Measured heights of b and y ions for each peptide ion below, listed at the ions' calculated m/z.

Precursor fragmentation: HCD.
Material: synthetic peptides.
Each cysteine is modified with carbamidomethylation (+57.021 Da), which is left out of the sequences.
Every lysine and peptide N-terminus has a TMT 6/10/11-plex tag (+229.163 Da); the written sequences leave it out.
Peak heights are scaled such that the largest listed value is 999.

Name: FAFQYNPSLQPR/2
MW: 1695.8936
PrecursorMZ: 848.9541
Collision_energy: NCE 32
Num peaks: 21
175.1190 120 y1+
272.1717 470 y2+
377.2386 999 b1+
400.2303 170 y3+
448.2757 919 b2+
513.3143 70 y4+
595.3442 569 b3+
600.3464 60 y5+
697.3992 669 y6+
723.4027 739 b4+
811.4421 410 y7+
886.4661 460 b5+
974.5054 519 y8+
1000.5090 889 b6+
1097.5618 20 b7+
1102.5640 420 y9+
1184.5938 150 b8+
1249.6324 519 y10+
1297.6779 170 b9+
1320.6696 679 y11+
1425.7365 220 b10+

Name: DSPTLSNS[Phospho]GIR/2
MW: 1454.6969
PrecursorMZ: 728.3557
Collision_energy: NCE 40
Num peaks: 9
175.1190 999 y1+
288.2030 70 y2+
345.1971 979 b1+
432.2292 589 b2+
529.2819 80 b3+
630.3297 549 b4+
743.4137 370 b5+
830.4457 270 b6+
944.4886 210 b7+

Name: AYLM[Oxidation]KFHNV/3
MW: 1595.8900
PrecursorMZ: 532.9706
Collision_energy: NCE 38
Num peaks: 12
118.0863 44 y1+
232.1292 266 y2+
301.2073 200 b1+
369.1881 289 y3+
464.2707 577 b2+
516.2565 44 y4+
541.3276 999 b5++
577.3547 533 b3+
614.8619 888 b6++
683.3913 89 b7++
724.3901 22 b4+
873.5144 22 y5+

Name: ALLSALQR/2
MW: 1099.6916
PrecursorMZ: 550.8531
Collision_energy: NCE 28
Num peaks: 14
175.1190 999 y1+
301.2073 569 b1+
303.1775 50 y2+
414.2914 380 b2+
416.2616 50 y3+
487.2987 80 y4+
527.3754 250 b3+
574.3307 260 y5+
614.4075 260 b4+
685.4446 609 b5+
687.4148 250 y6+
798.5287 519 b6+
800.4988 310 y7+
926.5872 340 b7+

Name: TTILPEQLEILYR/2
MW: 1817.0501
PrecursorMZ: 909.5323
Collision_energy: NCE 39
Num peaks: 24
175.1190 360 y1+
331.2179 360 b1+
338.1823 100 y2+
432.2656 719 b2+
451.2664 100 y3+
545.3496 809 b3+
564.3504 320 y4+
580.8192 10 y9++
658.4337 999 b4+
693.3930 50 y5+
755.4865 20 b5+
806.4771 60 y6+
884.5291 120 b6+
934.5356 150 y7+
1012.5876 140 b7+
1063.5782 40 y8+
1125.6716 40 b8+
1160.6310 629 y9+
1254.7142 90 b9+
1273.7151 180 y10+
1367.7983 20 b10+
1386.7991 80 y11+
1487.8468 80 y12+
1643.9458 10 b12+

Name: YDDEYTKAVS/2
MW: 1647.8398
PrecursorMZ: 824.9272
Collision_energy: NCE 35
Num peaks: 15
393.2336 849 b1+
508.2605 669 b2+
623.2874 999 b3+
633.4133 230 y4+
687.3531 749 b7++
722.8716 929 b8++
734.4610 240 y5+
752.3300 340 b4+
772.4059 609 b9++
897.5243 140 y6+
915.3934 210 b5+
1016.4410 140 b6+
1026.5669 270 y7+
1141.5939 220 y8+
1256.6207 140 y9+